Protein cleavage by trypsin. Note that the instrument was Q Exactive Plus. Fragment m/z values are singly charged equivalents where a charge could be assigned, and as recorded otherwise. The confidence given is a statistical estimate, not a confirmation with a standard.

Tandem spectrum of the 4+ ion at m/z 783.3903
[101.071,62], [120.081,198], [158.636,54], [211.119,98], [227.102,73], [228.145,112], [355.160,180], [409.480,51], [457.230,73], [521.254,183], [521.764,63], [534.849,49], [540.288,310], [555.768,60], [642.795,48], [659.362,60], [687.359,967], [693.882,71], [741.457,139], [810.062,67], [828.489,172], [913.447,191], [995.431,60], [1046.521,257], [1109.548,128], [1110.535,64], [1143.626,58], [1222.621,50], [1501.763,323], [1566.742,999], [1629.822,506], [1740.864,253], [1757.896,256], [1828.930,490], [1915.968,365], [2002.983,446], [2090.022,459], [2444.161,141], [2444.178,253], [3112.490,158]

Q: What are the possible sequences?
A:
- ARPSQFPEQSSSAQQN[Deamidated]GSVSDISPVQAAKK - probable

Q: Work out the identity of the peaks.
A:
101.071  immonium Q
120.081  immonium F
211.119  b2-NH3
227.102  internal-PE
228.145  b2
355.160  internal-PEQ
457.230  b8++
521.254  b9++
540.288  b5
555.768  b10-H2O++
642.795  b12-H2O++
659.362  a6
687.359  b6
693.882  y14++
741.457  y7
828.489  y8
913.447  b8
1109.548  y22++
1110.535  b10-H2O
1143.626  y11
1501.763  y15
1629.822  y16
1740.864  y17-NH3
1757.896  y17
1828.930  y18
1915.968  y19
2002.983  y20
2090.022  y21
2444.178  y24